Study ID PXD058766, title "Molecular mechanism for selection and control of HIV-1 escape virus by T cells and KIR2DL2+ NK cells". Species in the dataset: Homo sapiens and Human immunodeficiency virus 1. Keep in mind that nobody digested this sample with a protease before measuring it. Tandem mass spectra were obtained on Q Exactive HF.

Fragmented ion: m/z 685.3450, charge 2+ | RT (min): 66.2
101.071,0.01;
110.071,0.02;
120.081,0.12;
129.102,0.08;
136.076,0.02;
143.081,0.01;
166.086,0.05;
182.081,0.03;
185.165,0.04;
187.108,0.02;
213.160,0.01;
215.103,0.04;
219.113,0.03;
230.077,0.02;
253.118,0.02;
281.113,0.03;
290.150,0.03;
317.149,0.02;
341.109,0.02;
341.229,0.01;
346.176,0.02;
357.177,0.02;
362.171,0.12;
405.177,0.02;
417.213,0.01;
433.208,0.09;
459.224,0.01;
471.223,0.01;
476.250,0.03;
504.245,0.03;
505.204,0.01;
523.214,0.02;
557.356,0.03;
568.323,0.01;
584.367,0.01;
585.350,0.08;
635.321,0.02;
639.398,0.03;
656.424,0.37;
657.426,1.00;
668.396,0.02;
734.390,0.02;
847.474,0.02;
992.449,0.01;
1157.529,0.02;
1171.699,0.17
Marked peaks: 101.07 = Imm-Q, 120.08 = Imm-F, 166.09 = y_1, 185.17 = a_2, 213.16 = b_2, 281.11 = y_2, 505.20 = y_5-H2O, 523.21 = y_5, 734.39 = b_6, 847.47 = b_7, 1157.53 = y_10
Leading candidate: VIKDFMIQGGDF
Reliability: good
Modifications: none
Molecular formula: C63H96N14O18S
Calculated mass: 1368.6748 Da
Precursor error: +0.5 ppm
Observed mass: 1368.675 Da
Stretches of unproven order: V1-I2, K3-M6, Q8-G10